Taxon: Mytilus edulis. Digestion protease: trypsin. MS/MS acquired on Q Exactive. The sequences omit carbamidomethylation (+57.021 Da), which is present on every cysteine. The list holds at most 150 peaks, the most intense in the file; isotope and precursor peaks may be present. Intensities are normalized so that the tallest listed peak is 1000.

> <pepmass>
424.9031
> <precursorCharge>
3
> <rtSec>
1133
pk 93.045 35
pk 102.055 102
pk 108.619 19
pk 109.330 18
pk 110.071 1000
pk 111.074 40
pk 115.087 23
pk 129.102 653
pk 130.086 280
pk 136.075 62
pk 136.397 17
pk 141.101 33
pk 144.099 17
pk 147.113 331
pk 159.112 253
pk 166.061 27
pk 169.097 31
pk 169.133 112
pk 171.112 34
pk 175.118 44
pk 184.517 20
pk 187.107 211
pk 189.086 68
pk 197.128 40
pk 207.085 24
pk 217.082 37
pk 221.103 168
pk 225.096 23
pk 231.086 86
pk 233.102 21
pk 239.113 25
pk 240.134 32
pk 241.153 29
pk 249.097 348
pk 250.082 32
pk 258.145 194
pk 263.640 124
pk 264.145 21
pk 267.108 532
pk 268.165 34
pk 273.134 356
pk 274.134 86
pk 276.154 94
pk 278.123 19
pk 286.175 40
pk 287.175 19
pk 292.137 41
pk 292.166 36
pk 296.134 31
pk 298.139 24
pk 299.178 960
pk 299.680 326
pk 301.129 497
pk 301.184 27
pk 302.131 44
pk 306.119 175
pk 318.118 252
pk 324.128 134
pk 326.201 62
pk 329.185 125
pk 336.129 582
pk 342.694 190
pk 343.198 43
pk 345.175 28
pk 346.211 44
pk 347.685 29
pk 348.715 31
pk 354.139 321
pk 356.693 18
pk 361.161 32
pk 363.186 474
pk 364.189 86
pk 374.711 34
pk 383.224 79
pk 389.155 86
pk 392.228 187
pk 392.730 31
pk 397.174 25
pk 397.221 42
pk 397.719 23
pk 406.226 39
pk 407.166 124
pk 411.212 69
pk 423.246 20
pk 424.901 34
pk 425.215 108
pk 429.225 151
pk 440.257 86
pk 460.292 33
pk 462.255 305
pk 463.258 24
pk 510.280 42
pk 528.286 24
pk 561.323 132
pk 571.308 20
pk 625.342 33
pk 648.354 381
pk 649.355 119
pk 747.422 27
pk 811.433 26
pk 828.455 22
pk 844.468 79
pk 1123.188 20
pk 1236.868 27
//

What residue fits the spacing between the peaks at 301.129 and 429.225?
Gap: 128.096 | Match: lysine (K) | Residue mass: 128.095

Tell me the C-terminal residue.
Lysine, written K.

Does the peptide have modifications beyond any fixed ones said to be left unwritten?
Negative.

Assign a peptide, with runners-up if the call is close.
HYKPVSVVSEK (99%)

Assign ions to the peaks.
[(147.11, "y1 +K"), (276.15, "y2 +E"), (363.19, "y3 +S"), (462.26, "y4 +V"), (561.32, "y5 +V"), (648.35, "y6 +S"), (747.42, "y7 +V"), (844.47, "y8 +P"), (301.13, "b2 +HY"), (429.23, "b3 +K"), (263.64, "b4 2+ +P"), (625.34, "b5 +V"), (356.69, "b6 2+ +S"), (811.43, "b7 +V"), (406.23, "b7 2+"), (129.10, "y1-H2O"), (130.09, "y1-NH3"), (258.15, "y2-H2O"), (345.18, "y3-H2O"), (411.21, "b3-H2O"), (347.69, "b6-H2O 2+"), (397.22, "b7-H2O 2+"), (273.13, "a2"), (424.90, "p 3+"), (268.17, "int VSV-H2O"), (286.18, "int VSV"), (102.06, "immonium E"), (110.07, "immonium H"), (136.08, "immonium Y"), (111.07, "immonium H isotope"), (264.15, "b4 2+ isotope"), (287.18, "int VSV isotope"), (302.13, "b2 isotope"), (364.19, "y3 isotope"), (397.72, "b7-H2O 2+ isotope"), (463.26, "y4 isotope"), (649.36, "y6 isotope")]

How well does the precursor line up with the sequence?
+0.1 ppm, based on a calculated m/z of 424.9031.

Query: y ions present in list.
y1, y2, y3, y4, y5, y6, y7 and y8.

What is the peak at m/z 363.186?
Peak m/z 363.186 -> y3: the last 3 residues (SEK), charge 1+.

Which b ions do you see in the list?
b2, b3, b4, b5, b6 and b7.